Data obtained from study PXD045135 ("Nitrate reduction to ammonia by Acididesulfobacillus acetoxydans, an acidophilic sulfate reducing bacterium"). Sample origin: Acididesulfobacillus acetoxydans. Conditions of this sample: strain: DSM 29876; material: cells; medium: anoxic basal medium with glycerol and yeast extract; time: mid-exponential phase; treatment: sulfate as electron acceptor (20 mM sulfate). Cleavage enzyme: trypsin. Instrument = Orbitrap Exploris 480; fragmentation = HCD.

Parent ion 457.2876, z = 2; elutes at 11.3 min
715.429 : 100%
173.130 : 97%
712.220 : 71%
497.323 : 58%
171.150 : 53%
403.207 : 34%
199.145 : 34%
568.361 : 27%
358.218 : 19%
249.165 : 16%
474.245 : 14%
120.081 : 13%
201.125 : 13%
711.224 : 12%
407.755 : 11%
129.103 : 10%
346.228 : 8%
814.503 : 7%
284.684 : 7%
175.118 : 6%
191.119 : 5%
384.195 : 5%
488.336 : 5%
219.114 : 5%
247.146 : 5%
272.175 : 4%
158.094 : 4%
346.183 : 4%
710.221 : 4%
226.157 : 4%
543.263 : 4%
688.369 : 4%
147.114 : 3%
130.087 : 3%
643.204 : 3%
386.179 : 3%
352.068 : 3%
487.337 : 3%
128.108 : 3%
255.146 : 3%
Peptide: VVFAPKPR, probability 0.99
Elemental formula: C44H72N12O9
Intensity explained: 55%
From protein: Large ribosomal subunit protein uL4 (rplD, A0A8S0WEH9)
Species: Acididesulfobacillus acetoxydans
Observed mass: 912.561 Da
Marked peaks:
- 120.08: F immonium
- 158.09: y1-NH3
- 171.15: a2
- 175.12: y1
- 191.12: internal FA-CO
- 199.15: b2
- 219.11: internal FA
- 226.16: internal PK
- 247.15: internal VF
- 249.17: y4^2
- 255.15: y2-NH3
- 272.18: y2
- 284.68: y5^2
- 358.22: y6^2
- 407.76: y7^2
- 497.32: y4
- 568.36: y5
- 715.43: y6
- 814.50: y7